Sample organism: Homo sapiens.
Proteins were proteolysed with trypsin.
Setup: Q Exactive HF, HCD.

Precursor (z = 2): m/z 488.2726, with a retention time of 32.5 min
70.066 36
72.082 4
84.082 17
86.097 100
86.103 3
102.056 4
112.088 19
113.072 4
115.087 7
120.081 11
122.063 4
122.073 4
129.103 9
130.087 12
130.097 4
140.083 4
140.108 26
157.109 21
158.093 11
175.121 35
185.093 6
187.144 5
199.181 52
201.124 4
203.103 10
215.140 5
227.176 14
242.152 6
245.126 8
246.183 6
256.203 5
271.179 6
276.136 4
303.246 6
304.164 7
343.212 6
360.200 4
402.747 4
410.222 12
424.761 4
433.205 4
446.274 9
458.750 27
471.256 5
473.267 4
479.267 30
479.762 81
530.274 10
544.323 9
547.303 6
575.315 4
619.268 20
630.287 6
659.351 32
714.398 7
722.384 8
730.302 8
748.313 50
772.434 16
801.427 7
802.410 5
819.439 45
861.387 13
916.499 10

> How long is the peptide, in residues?
Its length is 7 residues.

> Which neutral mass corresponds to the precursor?
It comes to 974.531 Da, via (m/z − 1.00728) × 2.

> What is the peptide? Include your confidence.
{"RPFEK[Propionyl]SR": "90%"}

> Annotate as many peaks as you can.
175.121 is y1; 446.274 is y3; 575.315 is y4; 722.384 is y5; 819.439 is y6; 410.222 is y6^2; 530.274 is b4; 714.398 is b5; 801.427 is b6; 157.109 is y1-H2O; 158.093 is y1-NH3; 245.126 is y2-NH3; 802.410 is y6-NH3; 479.267 is precursor-H2O^2; 479.762 is precursor-NH3^2; 70.066 is imm. P; 102.056 is imm. E; 112.088 is imm. R-NH3; 120.081 is imm. F

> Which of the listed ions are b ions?
b4, b5 and b6.

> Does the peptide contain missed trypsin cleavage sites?
It has none.